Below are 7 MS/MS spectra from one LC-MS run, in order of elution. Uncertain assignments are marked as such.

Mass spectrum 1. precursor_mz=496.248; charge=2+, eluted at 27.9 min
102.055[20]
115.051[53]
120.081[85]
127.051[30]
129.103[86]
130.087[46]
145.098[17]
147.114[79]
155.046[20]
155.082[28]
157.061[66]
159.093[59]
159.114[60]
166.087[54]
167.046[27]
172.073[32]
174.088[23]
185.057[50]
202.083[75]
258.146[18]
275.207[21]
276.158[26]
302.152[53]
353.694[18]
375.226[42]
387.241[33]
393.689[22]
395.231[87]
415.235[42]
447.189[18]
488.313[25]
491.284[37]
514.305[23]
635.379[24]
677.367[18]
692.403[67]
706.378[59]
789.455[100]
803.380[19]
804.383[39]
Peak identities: 147.114 [y(1)], 706.378 [y(6)], 353.694 [y(6)++], 172.073 [b(2)], 129.103 [y(1)-H2O], 130.087 [y(1)-NH3], 803.380 [y(7)-NH3], 155.046 [b(2)-NH3], 447.189 [internal-PSDF], 120.081 [imm(F)]
Putative IDs:
1. GNNPSDFIK (90%)
Calculated mass: 990.4771 Da
Neutral mass: 990.481 Da
Order taken from the database: G1-N2, P4-I8

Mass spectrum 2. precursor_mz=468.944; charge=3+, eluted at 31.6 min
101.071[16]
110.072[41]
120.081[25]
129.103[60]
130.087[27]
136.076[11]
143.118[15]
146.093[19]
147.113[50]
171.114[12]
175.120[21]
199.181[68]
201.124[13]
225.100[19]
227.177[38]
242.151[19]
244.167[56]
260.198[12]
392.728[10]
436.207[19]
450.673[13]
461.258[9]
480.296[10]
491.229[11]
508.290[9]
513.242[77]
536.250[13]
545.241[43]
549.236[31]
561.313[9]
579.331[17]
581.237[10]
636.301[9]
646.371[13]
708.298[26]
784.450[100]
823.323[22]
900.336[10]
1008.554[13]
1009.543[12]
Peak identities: 175.120 [y(1)], 784.450 [y(6)], 392.728 [y(6)++], 461.258 [y(7)++], 1008.554 [y(8)], 561.313 [y(9)++], 646.371 [y(11)++], 171.114 [b(2)], 143.118 [a(2)], 110.072 [imm(H)], 136.076 [imm(Y)]
Putative IDs:
1. IGIISHPYIHVR (99%)
Calculated mass: 1403.8038 Da
Neutral mass: 1403.810 Da
Order taken from the database: P7-V11

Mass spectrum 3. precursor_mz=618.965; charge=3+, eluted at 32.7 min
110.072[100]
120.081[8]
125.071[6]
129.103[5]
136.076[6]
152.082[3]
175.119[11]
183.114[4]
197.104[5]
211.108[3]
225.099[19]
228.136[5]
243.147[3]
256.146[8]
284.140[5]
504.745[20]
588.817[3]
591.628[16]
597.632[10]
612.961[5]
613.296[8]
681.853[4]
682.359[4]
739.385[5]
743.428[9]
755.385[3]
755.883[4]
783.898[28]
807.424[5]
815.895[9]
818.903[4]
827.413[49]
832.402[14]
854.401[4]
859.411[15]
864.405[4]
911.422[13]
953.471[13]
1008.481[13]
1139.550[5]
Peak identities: 175.119 [y(1)], 807.424 [y(6)], 815.895 [y(13)++], 859.411 [y(14)++], 225.099 [b(2)], 783.898 [y(13)-CH4SO++], 827.413 [y(14)-CH4SO++], 197.104 [a(2)], 597.632 [p-CH4SO+++], 612.961 [p-H2O+++], 110.072 [imm(H)], 120.081 [imm(F)], 136.076 [imm(Y)], 613.296 [p-H2O+++ iso1]
Putative IDs:
1. HSGFGENYRPQM(ox)FIR (90%)
Calculated mass: 1853.8631 Da
Neutral mass: 1853.873 Da
Order taken from the database: G3-R9, P10-I14
Likely also present: LNPGDGAFYGPK (2+, m/z 618.31): 228.136 [b(2)], 682.359 [y(6)], 739.385 [y(7)], 854.401 [y(8)], 1008.481 [y(10)]

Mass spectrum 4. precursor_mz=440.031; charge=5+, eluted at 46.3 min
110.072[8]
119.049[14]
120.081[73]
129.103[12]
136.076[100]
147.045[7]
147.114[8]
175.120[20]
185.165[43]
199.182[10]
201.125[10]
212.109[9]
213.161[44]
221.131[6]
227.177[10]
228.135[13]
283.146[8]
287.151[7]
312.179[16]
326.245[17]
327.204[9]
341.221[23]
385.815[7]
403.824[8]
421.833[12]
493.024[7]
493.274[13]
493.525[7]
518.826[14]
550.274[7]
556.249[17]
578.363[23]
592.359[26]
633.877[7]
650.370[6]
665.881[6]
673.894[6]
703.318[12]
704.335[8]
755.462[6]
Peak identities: 175.120 [y(1)], 312.179 [y(2)], 556.249 [y(4)], 703.318 [y(5)], 673.894 [b(11)++], 212.109 [y(3)-H2O++], 283.146 [a(2)], 185.165 [internal-IV-CO], 199.182 [internal-II-CO], 213.161 [internal-IV], 227.177 [internal-II], 326.245 [internal-IIV], 110.072 [imm(H)], 120.081 [imm(F)], 136.076 [imm(Y)]
Putative IDs:
1. YFRPIIVRPGFM(ox)FDEHR (90%)
Calculated mass: 2195.1098 Da
Neutral mass: 2195.119 Da
Order taken from the database: Y1-F11, D14-E15

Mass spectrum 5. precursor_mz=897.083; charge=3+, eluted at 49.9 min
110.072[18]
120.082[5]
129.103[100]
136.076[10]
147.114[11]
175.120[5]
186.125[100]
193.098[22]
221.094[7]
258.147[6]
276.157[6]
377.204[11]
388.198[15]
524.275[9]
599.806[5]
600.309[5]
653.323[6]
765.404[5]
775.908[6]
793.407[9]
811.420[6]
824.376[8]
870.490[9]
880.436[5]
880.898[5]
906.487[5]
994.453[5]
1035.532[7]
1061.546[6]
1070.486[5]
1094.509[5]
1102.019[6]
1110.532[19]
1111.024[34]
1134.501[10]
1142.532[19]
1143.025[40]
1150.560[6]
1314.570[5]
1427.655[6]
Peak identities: 147.114 [y(1)], 276.157 [y(2)], 377.204 [y(3)], 524.275 [y(4)], 653.323 [y(5)], 824.376 [y(7)], 1134.501 [y(9)], 1142.532 [y(20)++], 221.094 [b(2)], 1061.546 [b(11)], 599.806 [b(12)++], 129.103 [y(1)-H2O], 258.147 [y(2)-H2O], 1070.486 [y(9)-CH4SO], 388.198 [b(4)-H2O], 193.098 [a(2)], 110.072 [imm(H)], 120.082 [imm(F)], 136.076 [imm(Y)], 600.309 [b(12)++ iso1], 1143.025 [y(20)++ iso1]
Putative IDs:
1. GYGKPSLGGPFHLEDM(ox)YGNEFTEK (90%)
Calculated mass: 2688.2166 Da
Neutral mass: 2688.227 Da
Order taken from the database: G1-Y2, G3-K4, P5-F11, L13-D15, M16-Y17, G18-N19

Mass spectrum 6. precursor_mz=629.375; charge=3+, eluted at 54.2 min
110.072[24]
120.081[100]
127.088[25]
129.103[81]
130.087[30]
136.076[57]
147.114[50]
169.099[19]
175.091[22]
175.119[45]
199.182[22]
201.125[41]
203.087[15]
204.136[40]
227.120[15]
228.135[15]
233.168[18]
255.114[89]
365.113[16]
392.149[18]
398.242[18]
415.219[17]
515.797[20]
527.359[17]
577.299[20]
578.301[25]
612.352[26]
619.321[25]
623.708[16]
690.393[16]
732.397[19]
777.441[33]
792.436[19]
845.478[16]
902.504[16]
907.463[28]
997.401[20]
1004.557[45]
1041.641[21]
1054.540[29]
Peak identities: 147.114 [y(1)], 204.136 [y(2)], 527.359 [y(5)], 1041.641 [y(10)], 732.397 [b(6)], 845.478 [b(7)], 902.504 [b(8)], 129.103 [y(1)-H2O], 130.087 [y(1)-NH3], 392.149 [internal-DEF], 120.081 [imm(F)]
Putative IDs:
1. KDEFVILGTVKEPLIGK (90%)
Calculated mass: 1885.0925 Da
Neutral mass: 1885.103 Da
Order taken from the database: K1-I6, T9-E12, P13-I15

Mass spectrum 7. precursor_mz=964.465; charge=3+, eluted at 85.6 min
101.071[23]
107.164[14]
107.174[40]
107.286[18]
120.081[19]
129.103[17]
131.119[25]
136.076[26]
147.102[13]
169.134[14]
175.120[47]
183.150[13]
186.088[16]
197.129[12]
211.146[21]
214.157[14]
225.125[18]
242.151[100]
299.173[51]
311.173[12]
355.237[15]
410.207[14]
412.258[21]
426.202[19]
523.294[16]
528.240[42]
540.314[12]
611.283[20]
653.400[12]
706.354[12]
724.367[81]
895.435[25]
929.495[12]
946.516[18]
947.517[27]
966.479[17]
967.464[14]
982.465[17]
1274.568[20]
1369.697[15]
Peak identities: 175.120 [y(1)], 101.071 [imm(Q)]
Putative IDs:
1. MHQLSEPQIMSIASELSTM(ox)TIEGDAR (20%)
2. EILSNPWNNTEENSESFEQALRKR (20%)
3. MHQLSEPQIM(ox)SIASELSTMTIEGDAR (15%)
4. M(ox)HQLSEPQIMSIASELSTMTIEGDAR (10%)
Neutral mass: 2890.373 Da

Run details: This one is from Saccharomyces cerevisiae. Sample details: material: mitochondria; genotype: fmp40 deletion; method: Orbitrap Exploris 480, DDA positive mode. The protease used was trypsin. Dissociation method: HCD.